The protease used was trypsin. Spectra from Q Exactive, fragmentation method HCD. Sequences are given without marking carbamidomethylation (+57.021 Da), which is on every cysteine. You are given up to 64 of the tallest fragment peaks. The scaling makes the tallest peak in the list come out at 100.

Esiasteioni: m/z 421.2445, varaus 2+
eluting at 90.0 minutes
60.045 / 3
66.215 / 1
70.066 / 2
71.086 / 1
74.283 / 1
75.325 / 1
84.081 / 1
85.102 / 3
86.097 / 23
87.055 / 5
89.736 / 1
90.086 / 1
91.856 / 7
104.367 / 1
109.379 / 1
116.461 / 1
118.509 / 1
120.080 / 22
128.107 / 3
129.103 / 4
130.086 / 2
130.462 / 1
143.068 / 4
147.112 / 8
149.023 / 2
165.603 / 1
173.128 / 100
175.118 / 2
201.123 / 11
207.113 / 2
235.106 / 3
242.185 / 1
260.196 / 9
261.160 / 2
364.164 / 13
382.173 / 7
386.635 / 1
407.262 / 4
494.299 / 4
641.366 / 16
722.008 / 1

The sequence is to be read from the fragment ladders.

A precursor at m/z 421.2445 with charge 2+ means a neutral mass of 840.474 Da.

Beginning at water plus a proton (19.018), read the y ions from the C-terminus:
y1 147.112: +128.094 = K
y2 260.196: +113.084 = L/I
y3 407.262: +147.066 = F
y4 494.299: +87.037 = S
y5 641.366: +147.067 = F
End of the y ladder to MH+: 200.12 = a mass that would fit L/I + S, or T + V

From these steps alone: {200.12}FSFLK. L is written for L/I.

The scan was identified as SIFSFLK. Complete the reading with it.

SI accounts for the 200.12 gap (calc. 200.116).
The peptide's calculated mass is 840.475 Da.

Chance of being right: 99%
Assignments: y1 +K 147.112; y2 +L 260.196; y3 +F 407.262; y4 +S 494.299; y5 +F 641.366; b2 +SI 201.123; y1-H2O 129.103; y1-NH3 130.086; y2-H2O 242.185; a1 60.045; a2 173.128; int(FS-CO) 207.113; int(FS) 235.106; int(IF) 261.160; int(FSF-H2O) 364.164; int(FSF) 382.173; immonium K-NH3 84.081; immonium L/I 86.097; immonium F 120.080